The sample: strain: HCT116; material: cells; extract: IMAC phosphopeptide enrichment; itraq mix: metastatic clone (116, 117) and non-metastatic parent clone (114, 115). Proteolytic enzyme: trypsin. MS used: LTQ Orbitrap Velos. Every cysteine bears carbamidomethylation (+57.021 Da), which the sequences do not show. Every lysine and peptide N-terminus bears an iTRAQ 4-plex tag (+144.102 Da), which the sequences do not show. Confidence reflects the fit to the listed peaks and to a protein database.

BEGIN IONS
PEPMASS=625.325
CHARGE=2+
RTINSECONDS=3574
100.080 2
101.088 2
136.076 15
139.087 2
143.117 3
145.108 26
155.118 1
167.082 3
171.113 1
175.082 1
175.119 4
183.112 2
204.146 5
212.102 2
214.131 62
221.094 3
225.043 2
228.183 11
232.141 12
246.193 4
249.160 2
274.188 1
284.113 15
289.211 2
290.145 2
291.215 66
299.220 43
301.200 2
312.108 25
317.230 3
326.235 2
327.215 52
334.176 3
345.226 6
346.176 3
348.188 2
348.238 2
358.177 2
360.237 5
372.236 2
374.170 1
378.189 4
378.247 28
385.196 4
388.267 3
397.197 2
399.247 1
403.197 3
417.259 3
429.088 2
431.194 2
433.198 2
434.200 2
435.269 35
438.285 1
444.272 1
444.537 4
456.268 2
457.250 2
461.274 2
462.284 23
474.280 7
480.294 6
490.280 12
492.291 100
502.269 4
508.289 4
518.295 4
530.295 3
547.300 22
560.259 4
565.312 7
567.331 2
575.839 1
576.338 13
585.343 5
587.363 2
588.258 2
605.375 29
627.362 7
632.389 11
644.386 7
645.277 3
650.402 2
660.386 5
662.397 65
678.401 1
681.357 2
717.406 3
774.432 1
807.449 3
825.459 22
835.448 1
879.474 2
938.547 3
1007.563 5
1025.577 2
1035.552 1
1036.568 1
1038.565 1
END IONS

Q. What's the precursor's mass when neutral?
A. 1248.635 Da, found by subtracting 1.00728 from the m/z and multiplying the difference by 2.

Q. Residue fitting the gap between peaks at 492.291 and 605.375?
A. Difference 113.084, in line with leucine or isoleucine (L/I) (residue mass 113.084).

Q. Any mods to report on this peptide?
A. Yes, report phosphorylation on S1.

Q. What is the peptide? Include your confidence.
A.
1. S[Phospho]LYGLGGSK: 99%

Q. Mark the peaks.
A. y4 492.291, y1 291.215, y6 662.397, b2-H3PO4 327.215, y3 435.269, y5 605.375, y2 378.247, tag ion 145.108, b1 312.108, y7 825.459, b4-H3PO4 547.300, imm. Y 136.076, a1 284.113, precursor-H3PO4++ 576.338, b3-H3PO4 490.280, y4-H2O 474.280, y6-H2O 644.386, y2-H2O 360.237, b5-H3PO4 660.386, a3 560.259, y7-H2O 807.449, y3-H2O 417.259, b6-H3PO4 717.406, y8 938.547, int. YG 221.094, b4 645.277, int. LYG 334.176, int. GL-CO 143.117, b3 588.258, y5-H2O 587.363, a2 397.197, int. GL 171.113, b7-H3PO4 774.432, y1-NH3 274.188

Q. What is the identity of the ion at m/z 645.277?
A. m/z 645.277 is labelled b4, which refers to the first 4 residues (SLYG), charge 1+.